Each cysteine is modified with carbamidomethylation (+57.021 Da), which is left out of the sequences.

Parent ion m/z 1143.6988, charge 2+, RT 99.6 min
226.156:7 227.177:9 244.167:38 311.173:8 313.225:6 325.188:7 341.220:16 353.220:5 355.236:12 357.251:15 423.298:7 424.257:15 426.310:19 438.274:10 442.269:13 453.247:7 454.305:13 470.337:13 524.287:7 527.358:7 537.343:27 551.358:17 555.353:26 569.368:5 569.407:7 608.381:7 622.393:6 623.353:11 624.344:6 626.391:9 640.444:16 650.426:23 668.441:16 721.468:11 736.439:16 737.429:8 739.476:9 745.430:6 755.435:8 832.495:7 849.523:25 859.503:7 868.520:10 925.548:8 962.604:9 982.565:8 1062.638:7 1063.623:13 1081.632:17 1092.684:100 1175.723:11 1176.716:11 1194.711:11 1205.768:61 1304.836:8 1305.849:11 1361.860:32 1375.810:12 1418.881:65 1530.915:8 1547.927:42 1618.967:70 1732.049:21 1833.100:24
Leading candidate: LLGGITIAQ(deam)GGVLPNIQAVLLPK (confidence 99%)
Theoretical neutral mass: 2285.3723 Da; Precursor error: +4.7 ppm; Cleavages seen: 16 of 22; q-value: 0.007; Observed mass: 2285.383 Da; Residues the ladder does not order: P14-Q17, P22-K23
Annotation: 226.156: y2-H2O; 227.177: b2; 244.167: y2; 313.225: a4; 325.188: LPN internal; 341.220: b4; 357.251: y3; 423.298: VLLP internal; 424.257: VLPN internal; 426.310: a5; 438.274: LPNI internal; 453.247: PNIQ internal; 454.305: b5; 470.337: y4; 524.287: PNIQA internal; 527.358: a6; 537.343: b6-H2O; 555.353: b6; 569.407: y5; 623.353: PNIQAV internal; 640.444: y6; 650.426: b7-H2O; 668.441: b7; 721.468: b8-H2O; 739.476: b8; 868.520: b9; 925.548: b10; 982.565: b11; 1063.623: b12-H2O; 1081.632: b12; 1092.684: y10; 1176.716: b13-H2O; 1194.711: b13; 1205.768: y11; 1304.836: y12; 1305.849: y12 13C; 1361.860: y13; 1418.881: y14; 1547.927: y15; 1618.967: y16; 1732.049: y17; 1833.100: y18

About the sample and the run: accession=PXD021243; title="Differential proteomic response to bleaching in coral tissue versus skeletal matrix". Sample details: organism: Montipora capitata; material: skeletal matrix; treatment: non-bleached. The peptides come from proteins digested with trypsin. Measured on Q Exactive (HCD).